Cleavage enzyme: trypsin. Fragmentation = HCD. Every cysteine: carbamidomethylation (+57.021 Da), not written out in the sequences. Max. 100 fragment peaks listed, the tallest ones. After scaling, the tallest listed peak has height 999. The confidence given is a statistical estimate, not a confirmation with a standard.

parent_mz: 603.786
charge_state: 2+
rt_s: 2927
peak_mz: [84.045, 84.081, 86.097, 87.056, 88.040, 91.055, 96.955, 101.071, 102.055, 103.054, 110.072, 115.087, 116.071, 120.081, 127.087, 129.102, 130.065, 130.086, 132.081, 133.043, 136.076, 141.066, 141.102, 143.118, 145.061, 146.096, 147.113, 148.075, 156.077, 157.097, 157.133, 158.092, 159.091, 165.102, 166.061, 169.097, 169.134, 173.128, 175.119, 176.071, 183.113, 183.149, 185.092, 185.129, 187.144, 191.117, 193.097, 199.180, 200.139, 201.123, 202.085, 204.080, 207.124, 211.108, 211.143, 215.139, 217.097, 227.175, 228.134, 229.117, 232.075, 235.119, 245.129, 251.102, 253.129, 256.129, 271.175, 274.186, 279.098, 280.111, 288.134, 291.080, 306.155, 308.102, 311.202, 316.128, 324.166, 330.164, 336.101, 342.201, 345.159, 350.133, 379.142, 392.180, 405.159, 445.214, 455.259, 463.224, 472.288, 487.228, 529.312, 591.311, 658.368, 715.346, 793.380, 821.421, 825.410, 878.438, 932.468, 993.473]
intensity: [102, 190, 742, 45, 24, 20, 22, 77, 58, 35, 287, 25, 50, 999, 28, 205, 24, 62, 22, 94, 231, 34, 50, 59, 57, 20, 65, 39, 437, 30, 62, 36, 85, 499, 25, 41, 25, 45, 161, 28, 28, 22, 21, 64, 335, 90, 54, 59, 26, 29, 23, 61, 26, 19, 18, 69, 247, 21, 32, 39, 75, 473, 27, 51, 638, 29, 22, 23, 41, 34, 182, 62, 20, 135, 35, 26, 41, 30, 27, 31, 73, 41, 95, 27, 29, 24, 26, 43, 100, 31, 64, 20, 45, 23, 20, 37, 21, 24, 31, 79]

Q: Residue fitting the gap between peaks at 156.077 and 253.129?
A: Observed 97.052, residue mass 97.053, matched to proline (P).

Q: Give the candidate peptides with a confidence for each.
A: FCALIDYAPH
How sure: 99%
Also possible: none in contention

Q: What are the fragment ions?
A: 86.097 [immonium L/I]; 88.040 [immonium D]; 110.072 [immonium H]; 120.081 [immonium F]; 133.043 [immonium C(cam)]; 136.076 [immonium Y]; 156.077 [y1]; 235.119 [y2-H2O]; 253.129 [y2]; 280.111 [a2]; 306.155 [y3-H2O]; 308.102 [b2]; 324.166 [y3]; 342.201 [int. LID]; 345.159 [int. CAL]; 350.133 [int. DYA]; 379.142 [b3]; 392.180 [int. IDY]; 487.228 [y4]; 715.346 [y6]

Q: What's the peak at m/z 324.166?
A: For m/z 324.166, the assignment is y3: the last 3 residues (APH), charge 1+.

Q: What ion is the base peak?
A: m/z 120.081 is due to immonium F, that is, the immonium ion of phenylalanine.

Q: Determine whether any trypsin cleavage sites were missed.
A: No missed cleavages.